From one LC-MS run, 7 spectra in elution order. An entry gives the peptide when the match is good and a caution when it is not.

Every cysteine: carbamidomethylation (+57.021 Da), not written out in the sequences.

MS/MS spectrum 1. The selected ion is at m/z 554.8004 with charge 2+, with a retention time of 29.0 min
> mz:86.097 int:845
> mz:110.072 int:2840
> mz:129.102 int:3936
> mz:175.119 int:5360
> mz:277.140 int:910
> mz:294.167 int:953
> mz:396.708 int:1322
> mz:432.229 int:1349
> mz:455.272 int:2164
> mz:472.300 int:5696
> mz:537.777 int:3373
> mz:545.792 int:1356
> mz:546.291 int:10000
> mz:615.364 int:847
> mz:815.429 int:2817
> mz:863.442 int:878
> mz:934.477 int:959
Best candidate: HRAELNAAAR, confident
PTMs: none
Calculated mass: 1107.5897 Da
Matched intensity: 67%
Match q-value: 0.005
Neutral mass: 1107.586 Da
Residues the ladder does not order: H1-R2, A3-E4, L5-A7
Annotation: Imm-L/I at 86.097; Imm-H at 110.072; y(1) at 175.119; b(2)-NH3 at 277.140; b(2) at 294.167; b(7)^2 at 396.708; b(8)^2 at 432.229; precursor-H2O^2 at 545.792; precursor-NH3^2 at 546.291; y(6) at 615.364; y(8) at 815.429; b(8) at 863.442; b(9) at 934.477

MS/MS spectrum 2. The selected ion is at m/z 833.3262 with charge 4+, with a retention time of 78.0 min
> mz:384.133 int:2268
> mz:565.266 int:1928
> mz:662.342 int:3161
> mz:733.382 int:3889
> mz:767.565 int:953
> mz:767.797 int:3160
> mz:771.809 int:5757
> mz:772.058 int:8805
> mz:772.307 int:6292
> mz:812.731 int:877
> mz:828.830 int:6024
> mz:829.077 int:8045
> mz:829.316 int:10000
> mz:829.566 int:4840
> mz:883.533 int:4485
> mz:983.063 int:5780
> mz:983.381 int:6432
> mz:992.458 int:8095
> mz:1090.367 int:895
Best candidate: MDHGSMQGMDHGAMDHSMMNHGSDAPTTTSR, tentative
Neutral mass: 3329.276 Da
Annotation: b(3) at 384.133; y(11)^2 at 565.266; y(6) at 662.342; y(7) at 733.382; y(29)^4 at 771.809; y(29)^4 M+1 at 772.058; y(29)^4 M+2 at 772.307; precursor-H2O^4 at 828.830; precursor-NH3^4 at 829.077; y(28)^3 at 983.063; y(10) at 992.458; b(10) at 1090.367

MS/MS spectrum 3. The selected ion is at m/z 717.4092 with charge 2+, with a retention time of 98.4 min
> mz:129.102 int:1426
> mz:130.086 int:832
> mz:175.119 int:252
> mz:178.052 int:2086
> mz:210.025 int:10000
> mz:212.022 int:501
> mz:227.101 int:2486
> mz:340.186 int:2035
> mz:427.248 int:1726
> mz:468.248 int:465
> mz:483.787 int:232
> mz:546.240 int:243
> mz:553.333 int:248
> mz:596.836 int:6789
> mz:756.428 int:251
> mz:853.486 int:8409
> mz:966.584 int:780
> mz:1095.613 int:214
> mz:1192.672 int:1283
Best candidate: AGLPELPPQKVER, confident
PTMs: none
Calculated mass: 1432.8038 Da
Matched intensity: 62%
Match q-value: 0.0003
Neutral mass: 1432.804 Da
Residues the ladder does not order: A1-L3, P8-E12
Annotation: y(1) at 175.119; internal PE at 227.101; internal LPE at 340.186; y(7)^2 at 427.248; b(5) at 468.248; y(8)^2 at 483.787; y(10)^2 at 596.836; y(6) at 756.428; y(7) at 853.486; y(8) at 966.584; y(9) at 1095.613; y(10) at 1192.672

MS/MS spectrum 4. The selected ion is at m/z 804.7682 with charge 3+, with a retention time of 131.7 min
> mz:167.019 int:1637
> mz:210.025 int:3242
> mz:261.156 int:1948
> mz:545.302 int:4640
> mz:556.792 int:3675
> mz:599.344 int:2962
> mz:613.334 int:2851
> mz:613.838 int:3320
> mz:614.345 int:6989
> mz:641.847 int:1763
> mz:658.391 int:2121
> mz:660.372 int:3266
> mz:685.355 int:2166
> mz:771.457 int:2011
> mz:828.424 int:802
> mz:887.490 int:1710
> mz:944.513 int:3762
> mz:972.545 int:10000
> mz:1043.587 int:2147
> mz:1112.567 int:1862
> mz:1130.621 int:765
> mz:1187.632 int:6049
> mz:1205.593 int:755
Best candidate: KGNRTEAAIGGGLGSAGGSLLGGAVGGK, fairly confident
PTMs: none
Calculated mass: 2411.2881 Da
Matched intensity: 65%
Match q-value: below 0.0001
Neutral mass: 2411.283 Da
Residues the ladder does not order: K1-A8, I9-G12, G17-S19, G22-V25, G26-K28
Annotation: y(3) at 261.156; y(7) at 545.302; b(12)^2 at 556.792; b(13)^2 at 613.334; b(13)^2 M+1 at 613.838; b(14)^2 at 641.847; y(8) at 658.391; b(15)^2 at 685.355; y(9) at 771.457; b(8) at 828.424; y(12) at 972.545; y(13) at 1043.587; b(12) at 1112.567; y(14) at 1130.621; y(15) at 1187.632

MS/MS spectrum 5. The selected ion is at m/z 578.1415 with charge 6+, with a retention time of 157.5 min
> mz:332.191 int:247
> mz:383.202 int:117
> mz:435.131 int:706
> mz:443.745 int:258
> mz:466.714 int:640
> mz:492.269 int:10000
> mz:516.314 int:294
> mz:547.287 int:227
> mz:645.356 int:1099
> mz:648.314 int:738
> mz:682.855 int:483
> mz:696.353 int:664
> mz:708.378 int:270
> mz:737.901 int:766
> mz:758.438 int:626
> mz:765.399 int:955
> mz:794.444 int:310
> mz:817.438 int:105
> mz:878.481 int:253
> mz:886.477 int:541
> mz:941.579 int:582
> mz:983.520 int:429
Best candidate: ALKPGARPLDETPGAILCPADGAVSQLGPIEHGR, tentative
Neutral mass: 3462.805 Da
Annotation: y(7)^2 at 383.202; b(15)^3 at 492.269; y(10)^2 at 547.287; y(6) at 708.378; b(15)^2 at 737.901; y(7) at 765.399; b(16)^2 at 794.444; y(8) at 878.481

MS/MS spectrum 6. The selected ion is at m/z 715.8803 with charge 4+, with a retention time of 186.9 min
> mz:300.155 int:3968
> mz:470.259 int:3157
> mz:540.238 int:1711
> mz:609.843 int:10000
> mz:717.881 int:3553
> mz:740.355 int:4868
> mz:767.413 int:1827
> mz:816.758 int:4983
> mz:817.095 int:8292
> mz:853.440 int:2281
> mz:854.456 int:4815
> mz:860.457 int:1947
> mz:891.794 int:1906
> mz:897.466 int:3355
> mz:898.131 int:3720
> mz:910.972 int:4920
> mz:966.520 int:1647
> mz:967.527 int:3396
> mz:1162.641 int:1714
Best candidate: AVELGVDDKITWVTDFRPIKECLR, fairly confident
PTMs: only the fixed ones
Calculated mass: 2859.4953 Da
Matched intensity: 75%
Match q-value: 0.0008
Neutral mass: 2859.492 Da
Residues the ladder does not order: A1-V2, V6-K9, T14-D15, F16-R24
Annotation: b(3) at 300.155; b(5) at 470.259; y(9)^2 at 609.843; y(11)^2 at 717.881; y(12)^2 at 767.413; y(20)^3 at 816.758; y(20)^3 M+1 at 817.095; y(21)^3 at 854.456; y(13)^2 at 860.457; y(22)^3 at 897.466; y(14)^2 at 910.972; y(15)^2 at 967.527

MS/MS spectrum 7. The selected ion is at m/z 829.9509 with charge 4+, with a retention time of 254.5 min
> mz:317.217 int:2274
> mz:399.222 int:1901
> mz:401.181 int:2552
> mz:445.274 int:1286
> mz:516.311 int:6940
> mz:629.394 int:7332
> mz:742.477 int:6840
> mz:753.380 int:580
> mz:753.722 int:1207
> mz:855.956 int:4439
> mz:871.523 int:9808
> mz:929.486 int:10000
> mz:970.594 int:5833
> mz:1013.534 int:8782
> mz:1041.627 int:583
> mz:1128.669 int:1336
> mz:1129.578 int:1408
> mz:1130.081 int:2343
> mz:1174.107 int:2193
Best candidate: IVDAIKADGKDPSGPFVFPAYSAVELIAQGIK, fairly confident
PTMs: none
Calculated mass: 3315.7755 Da
Matched intensity: 94%
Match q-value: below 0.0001
Neutral mass: 3315.774 Da
Residues the ladder does not order: I1-A4, I5-V17, P19-A20, G30-K32
Annotation: y(3) at 317.217; b(4) at 399.222; y(4) at 445.274; y(5) at 516.311; y(6) at 629.394; y(7) at 742.477; b(17)^2 at 855.956; y(8) at 871.523; b(18)^2 at 929.486; y(9) at 970.594; b(20)^2 at 1013.534; y(10) at 1041.627; y(11) at 1128.669; b(22)-H2O^2 at 1129.578; b(22)-NH3^2 at 1130.081; b(23)^2 at 1174.107

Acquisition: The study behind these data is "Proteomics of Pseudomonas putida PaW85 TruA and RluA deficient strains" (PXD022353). The sample analysed here came from Pseudomonas putida KT2440. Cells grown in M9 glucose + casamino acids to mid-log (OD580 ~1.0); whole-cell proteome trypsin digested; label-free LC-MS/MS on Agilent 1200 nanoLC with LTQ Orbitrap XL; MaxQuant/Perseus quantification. Conditions of this sample: strain: PaW85 (KT2440 isogenic); material: whole cells; genotype: rluA deletion; medium: M9 glucose + casamino acids; time: mid-log phase. The proteins were cleaved with trypsin. The experiment used LTQ Orbitrap XL as its mass spectrometer.